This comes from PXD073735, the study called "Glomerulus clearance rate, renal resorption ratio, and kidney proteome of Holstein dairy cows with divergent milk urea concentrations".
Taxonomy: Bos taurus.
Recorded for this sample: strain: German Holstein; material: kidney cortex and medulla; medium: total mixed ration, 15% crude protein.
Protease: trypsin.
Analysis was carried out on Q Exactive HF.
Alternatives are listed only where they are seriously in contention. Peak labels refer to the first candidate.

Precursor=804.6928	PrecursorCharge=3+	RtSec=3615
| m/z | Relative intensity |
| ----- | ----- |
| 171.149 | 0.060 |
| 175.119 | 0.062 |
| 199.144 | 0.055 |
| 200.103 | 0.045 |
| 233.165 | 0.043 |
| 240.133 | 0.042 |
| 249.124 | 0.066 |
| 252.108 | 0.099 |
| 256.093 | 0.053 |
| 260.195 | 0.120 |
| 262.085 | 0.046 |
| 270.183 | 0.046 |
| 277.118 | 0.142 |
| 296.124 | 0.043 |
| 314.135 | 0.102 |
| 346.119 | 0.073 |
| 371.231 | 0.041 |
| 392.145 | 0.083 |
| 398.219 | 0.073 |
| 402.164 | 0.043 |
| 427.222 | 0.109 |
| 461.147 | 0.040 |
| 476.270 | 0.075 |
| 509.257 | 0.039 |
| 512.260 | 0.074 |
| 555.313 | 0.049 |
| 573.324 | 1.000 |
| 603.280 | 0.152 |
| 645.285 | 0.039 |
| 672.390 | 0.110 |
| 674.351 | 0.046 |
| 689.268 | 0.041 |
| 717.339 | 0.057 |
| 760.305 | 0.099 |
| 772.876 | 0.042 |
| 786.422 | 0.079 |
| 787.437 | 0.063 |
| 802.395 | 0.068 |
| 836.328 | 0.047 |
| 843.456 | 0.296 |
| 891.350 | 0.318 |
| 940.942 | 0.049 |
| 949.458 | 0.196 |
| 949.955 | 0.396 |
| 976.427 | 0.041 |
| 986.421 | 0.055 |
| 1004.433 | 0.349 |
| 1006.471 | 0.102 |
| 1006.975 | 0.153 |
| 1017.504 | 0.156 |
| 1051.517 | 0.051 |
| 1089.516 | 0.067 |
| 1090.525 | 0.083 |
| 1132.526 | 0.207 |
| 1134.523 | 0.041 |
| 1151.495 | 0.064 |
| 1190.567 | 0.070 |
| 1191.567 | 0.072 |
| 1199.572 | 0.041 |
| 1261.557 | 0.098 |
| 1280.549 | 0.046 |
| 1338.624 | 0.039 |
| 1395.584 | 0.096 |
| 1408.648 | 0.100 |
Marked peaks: {"y5": 573.324, "b9": 1004.433, "b8": 891.350, "y8": 843.456, "y10": 1132.526, "y9": 1017.504, "internal FE": 277.118, "y2": 260.195, "y6": 672.390, "b6-H2O++": 314.135, "y12": 1408.648, "b7": 760.305, "y11": 1261.557, "b12": 1395.584, "internal FED": 392.145, "y7": 786.422, "y4": 476.270, "internal C[Propionamide]GN": 346.119, "internal FE-CO": 249.124, "b10": 1151.495, "b9-H2O": 986.421, "b3-H2O": 256.093, "y5-H2O": 555.313, "b11": 1280.549, "internal AQ": 200.103, "b4": 402.164, "y3-H2O": 371.231, "internal DC[Propionamide]GN": 461.147, "b6": 645.285, "y9++": 509.257}
Candidate: DSAQKDDMIFEDC[Propionamide]GNVPSELK - 99%
PTMs: propionamide on C13; Elemental formula: C100H158N26O39S2; Precursor error: -2.3 ppm; Backbone bonds with an ion: 14 of 20; Source protein: Sodium/potassium-transporting ATPase subunit beta (ATP1B1, G3MWR4); Measured neutral mass: 2411.057 Da; Residues the ladder does not order: D1-Q4, K5-D6, S18-E19, L20-K21